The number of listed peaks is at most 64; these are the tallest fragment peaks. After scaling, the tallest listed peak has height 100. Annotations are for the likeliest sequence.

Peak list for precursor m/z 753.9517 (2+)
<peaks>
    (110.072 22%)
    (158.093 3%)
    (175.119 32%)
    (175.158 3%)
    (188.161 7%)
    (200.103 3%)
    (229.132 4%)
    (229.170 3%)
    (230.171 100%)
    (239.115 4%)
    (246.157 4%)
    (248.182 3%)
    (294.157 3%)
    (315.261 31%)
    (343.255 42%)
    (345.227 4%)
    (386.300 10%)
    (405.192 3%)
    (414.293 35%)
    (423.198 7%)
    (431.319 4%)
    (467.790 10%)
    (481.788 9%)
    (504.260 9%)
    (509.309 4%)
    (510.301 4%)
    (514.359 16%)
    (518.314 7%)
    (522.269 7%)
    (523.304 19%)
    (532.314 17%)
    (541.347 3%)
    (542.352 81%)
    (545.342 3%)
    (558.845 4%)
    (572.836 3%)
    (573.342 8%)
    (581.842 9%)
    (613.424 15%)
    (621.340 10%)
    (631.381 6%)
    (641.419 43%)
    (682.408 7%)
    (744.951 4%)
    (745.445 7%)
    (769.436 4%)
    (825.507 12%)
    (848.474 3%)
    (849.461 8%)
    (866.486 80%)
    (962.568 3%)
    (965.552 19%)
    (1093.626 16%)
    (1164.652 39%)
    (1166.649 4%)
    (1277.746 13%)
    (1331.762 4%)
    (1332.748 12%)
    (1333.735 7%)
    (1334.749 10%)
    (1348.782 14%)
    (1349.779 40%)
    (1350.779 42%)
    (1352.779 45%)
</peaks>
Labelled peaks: 175.119 is y1 +R, 246.157 is y2 +A, 345.227 is y3 +V, 545.342 is y5 +TV, 682.408 is y6 +H, 769.436 is y7 +S, 866.486 is y8 +P, 965.552 is y9 +V, 1093.626 is y10 +Q, 1164.652 is y11 +A, 343.255 is b1 +[TMT6plex]-L, 414.293 is b2 +A, 542.352 is b3 +Q, 641.419 is b4 +V, 825.507 is b6 +PS, 962.568 is b7 +H, 481.788 is b7^2, 532.314 is b8^2 +T, 581.842 is b9^2 +V, 631.381 is b10^2 +V, 158.093 is y1-NH3, 229.132 is y2-NH3, 848.474 is y8-H2O, 849.461 is y8-NH3, 523.304 is b8-H2O^2, 572.836 is b9-H2O^2, 315.261 is a1, 386.300 is a2, 514.359 is a3, 613.424 is a4, 744.951 is prec-H2O^2, 745.445 is prec-NH3^2, 200.103 is int AQ, 239.115 is int HT, 423.198 is int PSHT, 522.269 is int PSHTV, 621.340 is int PSHTVV, 110.072 is immonium H, 230.171 is intact tag
Best hit: [TMT6plex]-LAQVPSHTVVAR
P(correct): 99%
Molecular formula: C64[13C]4H116N19[15N]O18 | Calculated mass: 1505.8881 Da | Error: +0.5 ppm | Bond coverage: 11 of 11 | Protein match: Serotransferrin (TF, P02787) | Protein positions: 262-273 | Order not shown by the fragments: none

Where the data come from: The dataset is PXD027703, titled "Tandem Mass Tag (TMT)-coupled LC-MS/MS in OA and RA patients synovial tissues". Species of origin: Homo sapiens. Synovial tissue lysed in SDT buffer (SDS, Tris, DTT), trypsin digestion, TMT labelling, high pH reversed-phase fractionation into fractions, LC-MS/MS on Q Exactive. Sample conditions: run type: fraction series; material: synovial tissue; mixed groups: rheumatoid arthritis pools and osteoarthritis pools; extract: high pH reversed-phase peptide fraction. The sample was digested using trypsin. For these measurements the instrument was Q Exactive and fragmentation was done by HCD.